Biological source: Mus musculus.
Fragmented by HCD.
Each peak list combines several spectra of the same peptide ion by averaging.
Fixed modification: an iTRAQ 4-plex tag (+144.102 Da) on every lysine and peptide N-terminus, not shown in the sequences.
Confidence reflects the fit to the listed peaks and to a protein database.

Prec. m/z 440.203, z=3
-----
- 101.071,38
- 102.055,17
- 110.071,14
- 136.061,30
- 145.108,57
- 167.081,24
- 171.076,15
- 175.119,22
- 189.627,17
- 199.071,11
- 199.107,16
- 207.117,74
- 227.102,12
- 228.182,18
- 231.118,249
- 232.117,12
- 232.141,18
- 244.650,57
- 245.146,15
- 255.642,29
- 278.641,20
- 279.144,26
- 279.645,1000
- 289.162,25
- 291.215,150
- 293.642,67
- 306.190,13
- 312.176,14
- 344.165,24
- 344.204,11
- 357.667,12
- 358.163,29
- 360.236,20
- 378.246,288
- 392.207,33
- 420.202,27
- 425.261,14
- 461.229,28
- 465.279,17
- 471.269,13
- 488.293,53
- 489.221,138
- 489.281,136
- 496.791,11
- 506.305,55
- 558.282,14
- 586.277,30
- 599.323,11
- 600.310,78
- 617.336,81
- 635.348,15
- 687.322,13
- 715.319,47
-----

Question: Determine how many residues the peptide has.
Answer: The peptide has 9 residues.

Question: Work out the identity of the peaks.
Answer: 378.246: y2+ | 291.215: y1+ | 489.221: b4-H3PO4+ | 489.281: y3-NH3+ | 617.336: y4-H2O+ | 244.650: y3-H2O++ | 145.108: tag ion | 506.305: y3+ | 488.293: y3-H2O+ | 715.319: b6-H3PO4+ | 101.071: Q immonium | 392.207: a3+ | 586.277: b5-H3PO4+ | 420.202: b3+ | 289.162: b2+ | 360.236: y2-H2O+ | 232.141: b1+ | 102.055: E immonium | 189.627: y2++ | 635.348: y4+

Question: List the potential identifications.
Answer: SGMS[Phospho]PEQSK
Match confidence: 99%
Not ruled out: -

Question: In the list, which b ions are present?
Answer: b1, b2 and b3.

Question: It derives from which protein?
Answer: Serine/arginine repetitive matrix protein 2 (Srrm2, Q8BTI8), residues 1094 to 1102.

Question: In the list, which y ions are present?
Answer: y1, y2, y3 and y4.